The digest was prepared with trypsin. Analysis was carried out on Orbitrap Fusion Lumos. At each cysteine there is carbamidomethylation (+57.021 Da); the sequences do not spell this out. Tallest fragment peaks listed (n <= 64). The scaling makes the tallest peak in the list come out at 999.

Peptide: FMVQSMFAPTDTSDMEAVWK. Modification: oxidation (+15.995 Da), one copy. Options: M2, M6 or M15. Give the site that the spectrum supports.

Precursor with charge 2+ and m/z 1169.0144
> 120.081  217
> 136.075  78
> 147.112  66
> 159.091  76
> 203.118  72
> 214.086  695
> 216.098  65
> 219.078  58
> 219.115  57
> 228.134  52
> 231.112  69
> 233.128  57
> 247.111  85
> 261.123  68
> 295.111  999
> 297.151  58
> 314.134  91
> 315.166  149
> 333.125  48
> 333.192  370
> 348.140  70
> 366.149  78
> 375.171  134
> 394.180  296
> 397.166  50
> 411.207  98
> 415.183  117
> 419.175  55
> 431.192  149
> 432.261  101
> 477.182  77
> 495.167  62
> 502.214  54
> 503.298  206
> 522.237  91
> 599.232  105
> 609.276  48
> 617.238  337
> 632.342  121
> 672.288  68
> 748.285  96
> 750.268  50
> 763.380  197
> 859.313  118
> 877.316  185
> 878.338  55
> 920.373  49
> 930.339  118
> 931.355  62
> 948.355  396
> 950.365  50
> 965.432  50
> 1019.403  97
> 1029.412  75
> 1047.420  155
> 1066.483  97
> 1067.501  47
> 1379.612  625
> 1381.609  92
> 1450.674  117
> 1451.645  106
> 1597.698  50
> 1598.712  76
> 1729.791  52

Modification at M2 explains b2 at 295.111, b3 at 394.180 and b4 at 522.237; modification at M6 does not. Looking at b2 at 295.111, b3 at 394.180 and y12 at 1379.612, the match is with M2, not with M15. The modification is located at M2, i.e. FM[Oxidation]VQSMFAPTDTSDMEAVWK.

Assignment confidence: 99%
Matched peaks: y1 147.11, y2 333.19, y3 432.26, y4 503.30, y5 632.34, y6 763.38, y8 965.43, y9 1066.48, y12 1379.61, y14 1597.70, b2 295.11, b3 394.18, b4 522.24, b5 609.28, b2-CH4SO 231.11, int. QS 216.10, int. SM 219.08, int. M[Oxidation]V-CO 219.12, int. VQ 228.13, int. M[Oxidation]V 247.11, int. PTD 314.13, int. VQS 315.17, int. SMF 366.15, int. M[Oxidation]VQ 375.17, int. PTDT 415.18, int. MEAV 431.19, int. PTDTS 502.21, int. PTDTSD 617.24, immonium F 120.08, immonium W 159.09, y14 13C 1598.71